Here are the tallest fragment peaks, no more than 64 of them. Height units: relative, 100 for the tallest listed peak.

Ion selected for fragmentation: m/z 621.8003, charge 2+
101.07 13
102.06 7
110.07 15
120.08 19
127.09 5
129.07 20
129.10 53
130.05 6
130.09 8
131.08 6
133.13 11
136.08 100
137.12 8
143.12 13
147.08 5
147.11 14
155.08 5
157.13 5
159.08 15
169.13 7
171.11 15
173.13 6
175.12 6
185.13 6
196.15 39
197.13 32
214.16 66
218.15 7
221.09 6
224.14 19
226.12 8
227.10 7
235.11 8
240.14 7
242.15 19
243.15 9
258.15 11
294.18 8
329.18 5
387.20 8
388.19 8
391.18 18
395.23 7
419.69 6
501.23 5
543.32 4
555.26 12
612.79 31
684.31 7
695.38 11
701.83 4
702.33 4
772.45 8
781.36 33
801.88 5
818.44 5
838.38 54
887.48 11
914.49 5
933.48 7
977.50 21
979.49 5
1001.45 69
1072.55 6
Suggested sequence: QIYGPEC(+57.02)TFK (confident)
Monoisotopic mass: 1241.5751 Da
Precursor error: +8.8 ppm
Share of listed intensity explained: 62%
Backbone bonds with an ion: 8 of 9
From protein: Tigger transposable element-derived protein 5 (TIGD5, Q53EQ6)
Protein positions: 157-166
Measured neutral mass: 1241.586 Da
Assigned peaks:
101.07 → a1
102.06 → immonium E
120.08 → immonium F
127.09 → internal GP-CO
129.10 → y1-H2O
130.09 → y1-NH3
136.08 → immonium Y
147.11 → y1
155.08 → internal GP
214.16 → a2
221.09 → internal YG
224.14 → b2-H2O
227.10 → internal PE
242.15 → b2
294.18 → y2
387.20 → b3-H2O
388.19 → b3-NH3
391.18 → y6²⁺
395.23 → y3
419.69 → y7²⁺
501.23 → y8²⁺
555.26 → y4
612.79 → precursor-H2O²⁺
684.31 → y5
781.36 → y6
838.38 → y7
1001.45 → y8

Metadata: Sample: Homo sapiens. Peptides were produced with trypsin as the protease. Fragmentation | HCD.